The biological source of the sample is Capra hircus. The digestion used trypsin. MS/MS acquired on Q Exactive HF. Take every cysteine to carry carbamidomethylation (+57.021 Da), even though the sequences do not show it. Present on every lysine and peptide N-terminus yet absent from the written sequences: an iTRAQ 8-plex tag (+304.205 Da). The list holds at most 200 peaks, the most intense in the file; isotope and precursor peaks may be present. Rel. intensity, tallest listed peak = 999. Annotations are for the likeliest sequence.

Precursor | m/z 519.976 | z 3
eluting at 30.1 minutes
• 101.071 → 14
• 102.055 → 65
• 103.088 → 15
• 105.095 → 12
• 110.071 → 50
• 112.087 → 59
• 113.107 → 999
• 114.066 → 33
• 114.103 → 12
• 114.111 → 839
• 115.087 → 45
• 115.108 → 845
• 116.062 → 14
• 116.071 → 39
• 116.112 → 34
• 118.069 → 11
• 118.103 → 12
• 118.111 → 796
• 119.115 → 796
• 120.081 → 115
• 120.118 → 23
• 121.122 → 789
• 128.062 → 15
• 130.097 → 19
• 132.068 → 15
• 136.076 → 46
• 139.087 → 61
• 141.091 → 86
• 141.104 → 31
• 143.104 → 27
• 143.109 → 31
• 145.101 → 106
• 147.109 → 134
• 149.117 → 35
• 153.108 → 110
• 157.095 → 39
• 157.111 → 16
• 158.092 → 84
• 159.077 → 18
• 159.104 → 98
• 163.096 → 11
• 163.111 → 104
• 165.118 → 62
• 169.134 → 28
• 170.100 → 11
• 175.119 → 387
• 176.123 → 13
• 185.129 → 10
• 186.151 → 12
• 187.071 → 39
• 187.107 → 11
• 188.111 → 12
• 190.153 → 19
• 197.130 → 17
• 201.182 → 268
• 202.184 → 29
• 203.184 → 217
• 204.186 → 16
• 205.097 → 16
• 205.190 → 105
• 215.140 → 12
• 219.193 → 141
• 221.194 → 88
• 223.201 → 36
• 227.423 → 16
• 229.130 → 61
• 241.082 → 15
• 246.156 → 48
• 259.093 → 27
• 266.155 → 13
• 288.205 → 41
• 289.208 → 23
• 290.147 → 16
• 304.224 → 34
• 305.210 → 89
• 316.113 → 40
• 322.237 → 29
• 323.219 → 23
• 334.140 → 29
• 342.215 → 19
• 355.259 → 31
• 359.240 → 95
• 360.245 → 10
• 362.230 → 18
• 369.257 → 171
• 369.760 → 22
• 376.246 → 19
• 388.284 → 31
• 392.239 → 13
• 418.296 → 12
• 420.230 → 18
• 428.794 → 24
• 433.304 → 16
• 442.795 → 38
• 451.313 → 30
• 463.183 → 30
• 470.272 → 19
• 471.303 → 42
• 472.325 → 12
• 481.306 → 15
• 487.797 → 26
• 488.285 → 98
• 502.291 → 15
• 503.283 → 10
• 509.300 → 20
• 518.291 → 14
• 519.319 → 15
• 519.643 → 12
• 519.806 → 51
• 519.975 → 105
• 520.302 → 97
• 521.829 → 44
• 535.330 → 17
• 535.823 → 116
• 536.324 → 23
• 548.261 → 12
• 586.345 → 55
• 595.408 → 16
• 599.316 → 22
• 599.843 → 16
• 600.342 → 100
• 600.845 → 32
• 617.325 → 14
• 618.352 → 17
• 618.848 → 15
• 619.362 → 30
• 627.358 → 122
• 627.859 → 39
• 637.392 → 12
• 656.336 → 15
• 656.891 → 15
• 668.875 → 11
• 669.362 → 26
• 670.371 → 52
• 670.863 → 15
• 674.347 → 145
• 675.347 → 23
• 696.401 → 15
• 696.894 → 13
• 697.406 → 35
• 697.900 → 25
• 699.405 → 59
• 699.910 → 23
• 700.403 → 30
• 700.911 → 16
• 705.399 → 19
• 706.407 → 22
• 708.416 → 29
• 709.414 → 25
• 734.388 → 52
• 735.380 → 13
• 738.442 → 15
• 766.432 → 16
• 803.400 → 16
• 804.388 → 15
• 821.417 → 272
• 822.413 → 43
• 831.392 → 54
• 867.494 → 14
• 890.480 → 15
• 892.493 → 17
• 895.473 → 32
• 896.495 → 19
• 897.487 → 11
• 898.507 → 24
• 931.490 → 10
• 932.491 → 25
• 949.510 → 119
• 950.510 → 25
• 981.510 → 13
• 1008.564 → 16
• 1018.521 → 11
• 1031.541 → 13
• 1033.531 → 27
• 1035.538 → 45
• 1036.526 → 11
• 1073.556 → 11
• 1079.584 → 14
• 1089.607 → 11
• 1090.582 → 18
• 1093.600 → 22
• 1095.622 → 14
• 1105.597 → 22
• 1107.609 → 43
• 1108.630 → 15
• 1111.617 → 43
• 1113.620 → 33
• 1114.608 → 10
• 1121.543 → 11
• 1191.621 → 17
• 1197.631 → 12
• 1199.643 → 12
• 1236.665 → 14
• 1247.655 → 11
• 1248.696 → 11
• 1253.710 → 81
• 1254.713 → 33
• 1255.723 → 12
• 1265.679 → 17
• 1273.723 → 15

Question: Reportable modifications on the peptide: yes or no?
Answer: No reportable modification.

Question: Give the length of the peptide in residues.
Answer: Residues: 8.

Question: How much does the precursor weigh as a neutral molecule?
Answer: (m/z − 1.00728) × 3 = 1556.906 Da.

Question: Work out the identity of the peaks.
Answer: 175.119 y1 +R | 246.156 y2 +A | 359.240 y3 +I | 488.285 y4 +E | 617.325 y5 +E | 674.347 y6 +G | 821.417 y7 +F | 369.257 b1^2 +K | 442.795 b2^2 +F | 471.303 b3^2 +G | 535.823 b4^2 +E | 600.342 b5^2 +E | 656.891 b6^2 +I | 158.092 y1-NH3 | 229.130 y2-NH3 | 342.215 y3-NH3 | 470.272 y4-H2O | 599.316 y5-H2O | 656.336 y6-H2O | 803.400 y7-H2O | 804.388 y7-NH3 | 519.975 parent^3 | 316.113 GEE internal | 334.140 FGE internal | 463.183 FGEE internal | 102.055 imm. E | 112.087 imm. R-NH3 | 113.107 reporter | 114.103 reporter | 114.111 reporter | 115.108 reporter | 116.112 reporter | 118.103 reporter | 118.111 reporter | 119.115 reporter | 120.118 reporter | 121.122 reporter | 176.123 y1 iso1 | 360.245 y3 iso1 | 369.760 b1^2 iso1 | 536.324 b4^2 iso1 | 600.845 b5^2 iso1 | 675.347 y6 iso1 | 822.413 y7 iso1

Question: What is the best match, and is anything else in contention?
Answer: KFGEEIAR
Probability: 99%

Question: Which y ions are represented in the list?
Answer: y1, y2, y3, y4, y5, y6 and y7.

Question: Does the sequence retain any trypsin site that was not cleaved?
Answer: Uncut after K1; total 1.

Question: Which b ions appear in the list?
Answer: b1, b2, b3, b4, b5 and b6.

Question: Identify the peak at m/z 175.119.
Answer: m/z 175.119 is due to y1, that is, the last residue (R), charge 1+.